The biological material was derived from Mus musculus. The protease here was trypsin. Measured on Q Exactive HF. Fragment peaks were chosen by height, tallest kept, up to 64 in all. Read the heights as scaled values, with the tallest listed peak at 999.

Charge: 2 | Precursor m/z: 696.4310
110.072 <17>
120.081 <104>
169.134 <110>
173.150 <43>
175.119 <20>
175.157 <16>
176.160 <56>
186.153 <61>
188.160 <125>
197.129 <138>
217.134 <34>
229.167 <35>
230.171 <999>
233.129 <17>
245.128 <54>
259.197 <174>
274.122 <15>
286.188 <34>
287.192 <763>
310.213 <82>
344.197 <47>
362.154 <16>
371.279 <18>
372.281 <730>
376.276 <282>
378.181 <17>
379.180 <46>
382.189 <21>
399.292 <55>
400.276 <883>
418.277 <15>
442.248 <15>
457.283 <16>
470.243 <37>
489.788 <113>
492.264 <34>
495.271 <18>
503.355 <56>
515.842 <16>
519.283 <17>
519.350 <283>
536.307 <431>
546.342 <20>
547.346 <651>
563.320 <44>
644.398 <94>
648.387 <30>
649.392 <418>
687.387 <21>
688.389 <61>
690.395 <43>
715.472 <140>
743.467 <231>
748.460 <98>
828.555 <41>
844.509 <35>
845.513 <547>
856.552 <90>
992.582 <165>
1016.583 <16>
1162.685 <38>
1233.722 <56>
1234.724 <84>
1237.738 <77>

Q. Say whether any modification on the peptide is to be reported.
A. Modified: yes (a TMT 6/10/11-plex tag on the N-terminus, carbamidomethylation on C7 and a TMT 6/10/11-plex tag on K8).

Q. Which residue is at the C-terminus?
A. Lysine [K].

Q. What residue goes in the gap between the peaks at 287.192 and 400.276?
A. The gap equals 113.084 and corresponds to leucine or isoleucine (L/I), which has a residue mass of 113.084.

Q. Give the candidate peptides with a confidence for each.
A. (tmt)-GIFPVLC(cam)K(tmt) (99%)

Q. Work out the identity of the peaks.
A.
m/z 230.171: intact tag
m/z 400.276: b2
m/z 287.192: b1
m/z 372.281: a2
m/z 547.346: b3
m/z 845.513: y5
m/z 536.307: y2
m/z 649.392: y3
m/z 519.350: a3
m/z 376.276: y1
m/z 743.467: b5
m/z 259.197: a1
m/z 992.582: y6
m/z 715.472: a5
m/z 197.129: int. PV
m/z 169.134: int. PV-CO
m/z 120.081: immonium F
m/z 748.460: y4
m/z 644.398: b4
m/z 856.552: b6
m/z 310.213: int. PVL
m/z 245.128: int. FP
m/z 344.197: int. FPV
m/z 828.555: a6
m/z 470.243: int. PVLC(cam)
m/z 217.134: int. FP-CO
m/z 519.283: y2-NH3
m/z 457.283: int. IFPV
m/z 1016.583: b7
m/z 274.122: int. LC(cam)